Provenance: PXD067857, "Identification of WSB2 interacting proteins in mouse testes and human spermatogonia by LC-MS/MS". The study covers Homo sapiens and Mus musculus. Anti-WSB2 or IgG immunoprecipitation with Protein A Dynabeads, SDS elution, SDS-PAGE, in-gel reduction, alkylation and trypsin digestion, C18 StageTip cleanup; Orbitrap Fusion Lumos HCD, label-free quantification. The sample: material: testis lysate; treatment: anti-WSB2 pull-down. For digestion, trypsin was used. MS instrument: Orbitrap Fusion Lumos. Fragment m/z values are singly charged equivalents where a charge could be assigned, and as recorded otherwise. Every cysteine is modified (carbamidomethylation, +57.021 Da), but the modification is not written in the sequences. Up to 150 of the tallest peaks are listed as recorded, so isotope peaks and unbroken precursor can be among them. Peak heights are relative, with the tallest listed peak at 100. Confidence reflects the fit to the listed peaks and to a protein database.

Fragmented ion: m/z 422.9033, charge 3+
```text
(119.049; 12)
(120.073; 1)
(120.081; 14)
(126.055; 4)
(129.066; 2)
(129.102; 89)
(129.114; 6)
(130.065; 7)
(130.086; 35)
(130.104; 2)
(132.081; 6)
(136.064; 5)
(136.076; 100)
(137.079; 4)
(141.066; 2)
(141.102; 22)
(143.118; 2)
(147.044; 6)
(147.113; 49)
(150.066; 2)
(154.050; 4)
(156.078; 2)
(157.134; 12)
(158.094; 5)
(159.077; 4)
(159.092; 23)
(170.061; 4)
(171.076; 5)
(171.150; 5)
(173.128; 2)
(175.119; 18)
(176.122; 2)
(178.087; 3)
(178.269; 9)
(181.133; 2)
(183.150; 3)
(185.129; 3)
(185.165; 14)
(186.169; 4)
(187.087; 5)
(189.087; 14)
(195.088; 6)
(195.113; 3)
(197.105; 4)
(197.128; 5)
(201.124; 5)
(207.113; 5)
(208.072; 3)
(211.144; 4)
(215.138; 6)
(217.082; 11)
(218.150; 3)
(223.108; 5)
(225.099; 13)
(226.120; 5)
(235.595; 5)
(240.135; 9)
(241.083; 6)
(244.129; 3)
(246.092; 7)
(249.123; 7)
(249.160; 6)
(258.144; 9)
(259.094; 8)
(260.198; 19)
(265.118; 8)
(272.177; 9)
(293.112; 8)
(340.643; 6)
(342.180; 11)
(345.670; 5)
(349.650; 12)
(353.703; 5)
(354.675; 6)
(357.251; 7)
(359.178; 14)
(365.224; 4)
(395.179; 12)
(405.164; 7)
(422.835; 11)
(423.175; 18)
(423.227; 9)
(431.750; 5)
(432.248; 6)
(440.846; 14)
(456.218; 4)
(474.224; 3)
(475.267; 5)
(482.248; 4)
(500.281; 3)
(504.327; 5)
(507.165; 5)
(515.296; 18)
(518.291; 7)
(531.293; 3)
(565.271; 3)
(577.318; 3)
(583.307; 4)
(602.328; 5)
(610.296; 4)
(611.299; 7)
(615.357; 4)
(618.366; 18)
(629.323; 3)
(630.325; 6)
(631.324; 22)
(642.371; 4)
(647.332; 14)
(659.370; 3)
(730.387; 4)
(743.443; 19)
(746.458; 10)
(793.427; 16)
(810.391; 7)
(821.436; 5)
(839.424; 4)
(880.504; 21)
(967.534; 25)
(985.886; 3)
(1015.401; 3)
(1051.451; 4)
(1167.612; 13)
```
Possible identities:
  LWSHTREPLK - almost certain
Formula: C58H91N17O15
Theoretical neutral mass: 1265.6881 Da
Mass error: +0.0 ppm
Intensity explained: 28%
Bonds covered: 6 of 9
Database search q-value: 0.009
Measured neutral mass: 1265.688 Da
Residues the ladder does not order: L1-W2, T5-E7
Peaks accounted for: y1-H2O at 129.102 | immonium R at 129.114 | y1-NH3 at 130.086 | y1 at 147.113 | immonium W at 159.092 | y2 at 260.198 | a2 at 272.177 | y3 at 357.251 | y7-H2O++ at 431.750 | y8-H2O++ at 475.267 | int SHTR at 482.248 | y6 at 743.443 | y7 at 880.504 | y8 at 967.534